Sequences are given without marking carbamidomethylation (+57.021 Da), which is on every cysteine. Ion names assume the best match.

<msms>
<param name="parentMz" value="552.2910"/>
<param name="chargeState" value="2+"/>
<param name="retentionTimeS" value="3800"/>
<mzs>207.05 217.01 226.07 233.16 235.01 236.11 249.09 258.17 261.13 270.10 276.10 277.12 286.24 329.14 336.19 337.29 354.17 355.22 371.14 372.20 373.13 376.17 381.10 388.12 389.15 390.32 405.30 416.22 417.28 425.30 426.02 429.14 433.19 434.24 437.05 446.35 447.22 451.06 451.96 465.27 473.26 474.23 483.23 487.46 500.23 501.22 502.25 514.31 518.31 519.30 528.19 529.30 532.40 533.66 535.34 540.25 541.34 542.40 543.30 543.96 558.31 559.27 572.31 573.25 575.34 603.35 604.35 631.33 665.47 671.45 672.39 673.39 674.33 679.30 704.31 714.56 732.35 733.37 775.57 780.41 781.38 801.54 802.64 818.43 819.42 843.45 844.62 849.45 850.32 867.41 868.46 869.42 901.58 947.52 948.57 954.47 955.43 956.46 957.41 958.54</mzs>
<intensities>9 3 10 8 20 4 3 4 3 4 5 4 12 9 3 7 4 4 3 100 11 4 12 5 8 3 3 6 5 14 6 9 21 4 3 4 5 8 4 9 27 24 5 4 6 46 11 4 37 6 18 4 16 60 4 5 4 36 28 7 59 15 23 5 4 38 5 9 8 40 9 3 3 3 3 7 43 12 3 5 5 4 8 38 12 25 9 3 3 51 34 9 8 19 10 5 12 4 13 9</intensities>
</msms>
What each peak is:
- 372.20: y_3 +PQK
- 501.22: y_4 +E
- 558.31: y_5 +G
- 671.45: y_6 +L
- 818.43: y_7 +F
- 947.52: y_8 +E
- 286.24: b_3 +GVE
- 433.19: b_4 +F
- 603.35: b_6 +LG
- 732.35: b_7 +E
- 957.41: b_9 +PQ
- 354.17: y_3-H2O
- 483.23: y_4-H2O
- 540.25: y_5-H2O
- 528.19: b_5-H2O
- 405.30: a_4
- 575.34: a_6
- 704.31: a_7
- 373.13: y_3 iso1
- 434.24: b_4 iso1
- 502.25: y_4 iso1
- 529.30: b_5-H2O iso1
- 559.27: y_5 iso1
- 604.35: b_6 iso1
- 672.39: y_6 iso1
- 733.37: b_7 iso1
- 819.42: y_7 iso1
- 948.57: y_8 iso1
- 958.54: b_9 iso1
Candidates:
1. GVEFLGEPQK, 0.99
Modifications: none | Calculated mass: 1102.5659 Da | Intensity explained: 44% | Bond coverage: 7 of 9 | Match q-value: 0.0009 | Protein match: Putative enzyme related to lactoylglutathione lyase (HNR31_001503, A0A7V9Z628) | Taxon: Thermaerobacillus caldiproteolyticus | Precursor neutral mass: 1102.567 Da

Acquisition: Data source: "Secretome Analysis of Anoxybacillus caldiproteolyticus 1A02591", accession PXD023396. The sample derives from Thermaerobacillus caldiproteolyticus. Recorded for this sample: strain: 1A02591; material: culture supernatant (secretome); medium: casein medium (0.3% casein, 0.2% yeast extract, artificial seawater, pH 7.5); time: 12 h growth at 55°C; extract: TCA/acetone precipitated proteins, trypsin digest; genome: JAEILW000000000. The protease used was trypsin. Note that the data were acquired on LTQ Orbitrap Elite with CID fragmentation. MS2 resolution: low (0.5 m/z tolerance).